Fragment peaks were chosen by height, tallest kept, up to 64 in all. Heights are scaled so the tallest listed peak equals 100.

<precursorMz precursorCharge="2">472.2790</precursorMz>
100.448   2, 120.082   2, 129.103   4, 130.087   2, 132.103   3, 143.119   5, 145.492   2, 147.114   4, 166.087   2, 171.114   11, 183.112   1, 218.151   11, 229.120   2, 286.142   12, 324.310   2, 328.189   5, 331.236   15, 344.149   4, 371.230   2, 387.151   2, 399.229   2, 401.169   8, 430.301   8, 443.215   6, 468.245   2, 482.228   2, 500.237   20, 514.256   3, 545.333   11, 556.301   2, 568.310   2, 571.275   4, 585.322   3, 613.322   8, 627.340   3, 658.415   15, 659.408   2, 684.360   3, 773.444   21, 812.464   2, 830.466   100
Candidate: IGDLDVIAK, very strong, 99%
Monoisotopic mass: 942.5386 Da | Error: +5.1 ppm | Intensity explained: 81% | Bonds covered: 8 of 8 | Neutral mass: 942.543 Da | Peptide ends: one end was not made by the enzyme
Ion assignments:
100.448   2 ?, 120.082   2 ?, 129.103   4 y1-H2O, 130.087   2 y1-NH3, 132.103   3 ?, 143.119   5 a2, 145.492   2 ?, 147.114   4 y1, 166.087   2 ?, 171.114   11 b2, 183.112   1 ?, 218.151   11 y2, 229.120   2 DL internal, 286.142   12 b3, 324.310   2 ?, 328.189   5 LDV internal, 331.236   15 y3, 344.149   4 DLD internal, 371.230   2 a4, 387.151   2 ?, 399.229   2 b4, 401.169   8 GDLD internal, 430.301   8 y4, 443.215   6 DLDV internal, 468.245   2 ?, 482.228   2 ?, 500.237   20 ?, 514.256   3 b5, 545.333   11 y5, 556.301   2 ?, 568.310   2 ?, 571.275   4 ?, 585.322   3 ?, 613.322   8 b6, 627.340   3 ?, 658.415   15 y6, 659.408   2 ?, 684.360   3 ?, 773.444   21 y7, 812.464   2 ?, 830.466   100 y8

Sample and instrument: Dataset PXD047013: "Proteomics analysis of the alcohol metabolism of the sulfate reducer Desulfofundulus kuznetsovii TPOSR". Sample: Desulfofundulus sp. TPOSR. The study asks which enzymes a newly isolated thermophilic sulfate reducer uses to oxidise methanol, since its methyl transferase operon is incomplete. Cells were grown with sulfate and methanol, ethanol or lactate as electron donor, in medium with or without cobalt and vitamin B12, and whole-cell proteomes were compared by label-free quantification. Conditions of this sample: strain: TPOSR (DSM 110707); genome: GCF_011393055.1; material: cells; time: mid-exponential phase. The peptides result from digestion with trypsin. Run on Orbitrap Exploris 480, fragmented with HCD.